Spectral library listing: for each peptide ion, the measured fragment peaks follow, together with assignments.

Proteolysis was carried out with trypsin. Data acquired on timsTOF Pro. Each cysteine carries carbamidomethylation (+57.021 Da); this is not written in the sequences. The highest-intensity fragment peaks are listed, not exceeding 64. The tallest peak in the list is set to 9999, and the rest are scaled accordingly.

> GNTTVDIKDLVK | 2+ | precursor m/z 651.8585
229.090 -> I=3309
246.182 -> I=2672 <y2>
274.121 -> I=2648
282.185 -> I=3163
284.155 -> I=2281
313.113 -> I=2305
337.076 -> I=3163
339.129 -> I=2794
339.146 -> I=2526
355.231 -> I=2500
366.274 -> I=2722
375.166 -> I=3017
410.194 -> I=2991
423.169 -> I=2452
428.218 -> I=3113
429.209 -> I=2845
429.225 -> I=3335
438.184 -> I=2330
440.234 -> I=2770
456.277 -> I=3604 <y4-H2O>
474.286 -> I=3726 <y4>
480.243 -> I=2624
513.271 -> I=3017
515.275 -> I=3187
515.807 -> I=2550 <y9++>
543.288 -> I=2892
557.829 -> I=4047
562.790 -> I=3139
572.298 -> I=2821
577.304 -> I=4145
586.319 -> I=3702
602.382 -> I=4511 <y5>
615.341 -> I=2794
620.369 -> I=3065
629.837 -> I=2821
630.350 -> I=2379
633.851 -> I=2354
635.261 -> I=3922
642.846 -> I=2770 <precursor-H2O++>
680.399 -> I=6546
684.327 -> I=2305
684.384 -> I=7135
692.686 -> I=2403
715.464 -> I=5196 <y6>
717.472 -> I=2500
721.494 -> I=3065
774.391 -> I=2403
783.459 -> I=3187
806.156 -> I=2403
830.481 -> I=9784 <y7>
836.459 -> I=3237
853.588 -> I=2967
888.481 -> I=3065
916.470 -> I=2330
929.554 -> I=4413
929.571 -> I=5761 <y8>
1006.594 -> I=9999
1030.603 -> I=5809 <y9>
1039.517 -> I=3458 <b10-H2O>
1057.540 -> I=4463 <b10>
1066.574 -> I=4070
1124.616 -> I=2574
1131.654 -> I=3434 <y10>
1138.621 -> I=3458
Estimated probability: 0.99